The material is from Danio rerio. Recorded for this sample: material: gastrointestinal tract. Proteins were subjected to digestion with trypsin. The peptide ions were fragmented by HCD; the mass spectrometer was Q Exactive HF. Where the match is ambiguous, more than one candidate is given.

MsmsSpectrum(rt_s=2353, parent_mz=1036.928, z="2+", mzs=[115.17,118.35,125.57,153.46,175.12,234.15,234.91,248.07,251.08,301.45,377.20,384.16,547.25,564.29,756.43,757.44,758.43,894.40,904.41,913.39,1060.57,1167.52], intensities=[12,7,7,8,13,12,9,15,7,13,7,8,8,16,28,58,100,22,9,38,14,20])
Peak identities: 234.15 y2+ +SK, 564.29 y5+ +GC(cam)I, 894.40 y8+ +DSQ, 1167.52 y10+ +C(cam)I, 913.39 y16++, 248.07 b2+ +SC(cam), 547.25 y5-NH3+, 904.41 y16-H2O++, 384.16 internal-PDGN
Proposed sequence: SC(cam)PDGNFQC(cam)IDSQGC(cam)ISK (very likely)
Matched intensity: 34%
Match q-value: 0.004
Protein match: MAM and LDL-receptor class A domain-containing protein 1 (si:ch211-106h4.4, A0AC58HM55)
Observed mass: 2071.841 Da
Residues whose order the peaks leave open: S1-C2, P3-Q8, C9-I10, D11-Q13, G14-I16, S17-K18